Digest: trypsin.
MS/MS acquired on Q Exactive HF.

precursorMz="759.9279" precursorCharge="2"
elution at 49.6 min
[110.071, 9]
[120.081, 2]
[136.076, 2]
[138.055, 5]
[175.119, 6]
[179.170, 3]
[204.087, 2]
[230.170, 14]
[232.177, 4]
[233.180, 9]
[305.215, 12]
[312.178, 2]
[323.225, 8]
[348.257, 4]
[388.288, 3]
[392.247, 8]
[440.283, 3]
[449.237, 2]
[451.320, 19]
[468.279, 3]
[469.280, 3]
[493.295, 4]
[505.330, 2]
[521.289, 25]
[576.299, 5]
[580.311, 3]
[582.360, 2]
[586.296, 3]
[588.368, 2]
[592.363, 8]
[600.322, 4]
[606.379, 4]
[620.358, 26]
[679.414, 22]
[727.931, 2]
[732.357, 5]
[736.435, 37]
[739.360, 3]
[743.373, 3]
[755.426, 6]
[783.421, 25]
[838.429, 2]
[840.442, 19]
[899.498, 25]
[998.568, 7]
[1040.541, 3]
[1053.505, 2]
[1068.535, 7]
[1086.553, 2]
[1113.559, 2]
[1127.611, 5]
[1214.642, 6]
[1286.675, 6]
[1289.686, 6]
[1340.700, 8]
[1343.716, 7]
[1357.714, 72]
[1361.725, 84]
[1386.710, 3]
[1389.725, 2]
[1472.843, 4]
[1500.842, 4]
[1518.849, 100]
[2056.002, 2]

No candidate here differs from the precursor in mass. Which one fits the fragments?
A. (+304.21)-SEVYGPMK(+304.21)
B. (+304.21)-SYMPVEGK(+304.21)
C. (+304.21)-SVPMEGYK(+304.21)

A, that is, (+304.21)-SEVYGPMK(+304.21). The b and y ion matches total 13 for A, 4 for B and 5 for C.

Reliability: confident
Peak assignments: Y immonium (136.076); cleaved tag (305.215); b1 (392.247); y1 (451.320); a2 (493.295); b2 (521.289); y2 (582.360); a3 (592.363); b3 (620.358); y3 (679.414); y4 (736.435); a4 (755.426); b4 (783.421); b5 (840.442); y5 (899.498); y6 (998.568); a7 (1040.541); b7 (1068.535); y7 (1127.611); prec (1518.849)
Probably co-isolated: (+304.21)-SLTMVEDNDDEEEDGDELLHHHR (4+), giving y1 (175.119); y2 (312.178); y3 (449.237); b2 (505.330); y4 (586.296); b3 (606.379); y9 (1113.559)